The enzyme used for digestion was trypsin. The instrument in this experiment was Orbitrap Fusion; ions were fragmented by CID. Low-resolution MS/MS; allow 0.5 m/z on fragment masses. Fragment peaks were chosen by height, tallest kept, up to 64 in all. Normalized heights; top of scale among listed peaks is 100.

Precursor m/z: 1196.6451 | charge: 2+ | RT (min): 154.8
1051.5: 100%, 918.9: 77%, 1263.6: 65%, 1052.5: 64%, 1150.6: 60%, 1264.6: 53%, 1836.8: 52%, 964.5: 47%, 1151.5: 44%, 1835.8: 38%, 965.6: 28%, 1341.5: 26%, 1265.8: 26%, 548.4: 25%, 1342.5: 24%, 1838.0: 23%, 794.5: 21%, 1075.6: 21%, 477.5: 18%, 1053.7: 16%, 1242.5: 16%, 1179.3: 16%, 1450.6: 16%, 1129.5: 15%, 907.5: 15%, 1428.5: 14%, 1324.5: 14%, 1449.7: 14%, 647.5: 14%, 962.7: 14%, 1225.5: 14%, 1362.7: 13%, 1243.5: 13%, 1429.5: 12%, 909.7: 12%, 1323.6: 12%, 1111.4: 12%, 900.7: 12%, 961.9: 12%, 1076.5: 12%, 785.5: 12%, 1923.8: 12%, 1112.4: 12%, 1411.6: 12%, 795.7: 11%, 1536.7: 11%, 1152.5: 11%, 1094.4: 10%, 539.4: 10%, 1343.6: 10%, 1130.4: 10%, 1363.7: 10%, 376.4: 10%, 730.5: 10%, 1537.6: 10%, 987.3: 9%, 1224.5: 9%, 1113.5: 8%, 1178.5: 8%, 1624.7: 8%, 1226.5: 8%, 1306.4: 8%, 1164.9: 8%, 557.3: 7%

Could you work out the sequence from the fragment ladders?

Taking the precursor at m/z 1196.6451 with its charge of 2+, we get a neutral mass of 2391.276 Da.

The y series goes from the C-terminus, and its starting value is water plus a proton (19.018):
y1 376.4: +357.4 = K(+229.16)
y2 477.5: +101.1 = T
y3 548.4: +70.9 = A
y4 647.5: +99.1 = V
y5 794.5: +147.0 = possibly F, or M(+15.99)
y6 907.5: +113.0 = L/I
y7 964.5: +57.0 = G
y8 1051.5: +87.0 = S
y9 1150.6: +99.1 = V
y10 1263.6: +113.0 = L/I
y11 1362.7: +99.1 = V
y12 1449.7: +87.0 = S
y13 1536.7: +87.0 = S
y ion 1835.8: +299.1 = possibly L/I + W (order not shown)
Going from the last y ion to the whole peptide (MH+): 556.5 = a gap that this step does not resolve

b series, read from the N-terminus, starting from a proton (1.007):
b ion 557.3: +556.3 = a gap that this step does not resolve
b ion 1129.5: +572.2 = a gap that this step does not resolve
b ion 1242.5: +113.0 = L/I
b ion 1341.5: +99.0 = V
b ion 1428.5: +87.0 = S

That gives [556.3][299.1]SSVLVSGL[147.0]VATK(tmt); these steps do not settle the rest. I and L are not distinguished.

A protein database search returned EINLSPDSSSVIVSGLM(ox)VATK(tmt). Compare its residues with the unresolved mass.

556.3: EINLS, 556.286 by calculation
299.1: PDS, 299.112 by calculation
147.0: M(ox), 147.035 by calculation
Peptide mass: 2391.277 Da (calculated).

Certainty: almost certain, 99%
Ion assignments: [(376.4, "y1"), (477.5, "y2"), (539.4, "b5-H2O"), (548.4, "y3"), (557.3, "b5"), (647.5, "y4"), (794.5, "y5"), (907.5, "y6"), (918.9, "y16++"), (961.9, "y17++"), (964.5, "y7"), (965.6, "y7 M+1"), (1051.5, "y8"), (1052.5, "y8 M+1"), (1075.6, "y19++"), (1111.4, "b11-H2O"), (1129.5, "b11"), (1130.4, "b11 M+1"), (1150.6, "y9"), (1151.5, "y9 M+1"), (1224.5, "b12-H2O"), (1225.5, "b12-NH3"), (1226.5, "b12-NH3 M+1"), (1242.5, "b12"), (1243.5, "b12 M+1"), (1263.6, "y10"), (1264.6, "y10 M+1"), (1323.6, "b13-H2O"), (1324.5, "b13-NH3"), (1341.5, "b13"), (1342.5, "b13 M+1"), (1362.7, "y11"), (1363.7, "y11 M+1"), (1411.6, "b14-NH3"), (1428.5, "b14"), (1429.5, "b14 M+1"), (1449.7, "y12"), (1450.6, "y12 M+1"), (1536.7, "y13"), (1537.6, "y13 M+1"), (1835.8, "y16"), (1836.8, "y16 M+1")]